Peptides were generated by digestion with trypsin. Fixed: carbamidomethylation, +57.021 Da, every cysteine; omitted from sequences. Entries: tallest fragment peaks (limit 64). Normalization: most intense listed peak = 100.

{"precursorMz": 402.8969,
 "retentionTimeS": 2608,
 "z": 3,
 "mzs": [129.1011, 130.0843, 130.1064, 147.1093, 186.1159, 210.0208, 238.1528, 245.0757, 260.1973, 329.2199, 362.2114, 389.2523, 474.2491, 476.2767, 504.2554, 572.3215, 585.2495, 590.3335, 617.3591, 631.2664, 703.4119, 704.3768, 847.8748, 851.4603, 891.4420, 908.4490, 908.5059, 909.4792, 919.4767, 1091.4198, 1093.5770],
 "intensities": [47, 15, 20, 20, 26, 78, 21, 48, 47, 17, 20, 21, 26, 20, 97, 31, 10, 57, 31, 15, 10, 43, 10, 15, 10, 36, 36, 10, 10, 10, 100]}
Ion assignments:
y2 +IK 260.1973
y5 +LDE 617.3591
y6 +S 704.3768
y7 +F 851.4603
y10 +GKG 1093.5770
b6 590.3335
b7 +L 703.4119
b9^2 +DE 474.2491
y1-H2O 129.1011
y1-NH3 130.0843
y3-H2O^2 186.1159
y8-NH3 891.4420
b6-H2O 572.3215
DE internal 245.0757
Likeliest peptide: LGKGFSLDEIK (confidence 99%)
Modified residues: none; Molecular formula: C55H91N13O17; Calculated monoisotopic mass: 1205.6656 Da; Mass error: +2.7 ppm; Matched intensity: 53%; Bonds covered: 6 of 10; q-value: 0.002; Order not fixed by the main ion series: G2-G4, D8-E9, I10-K11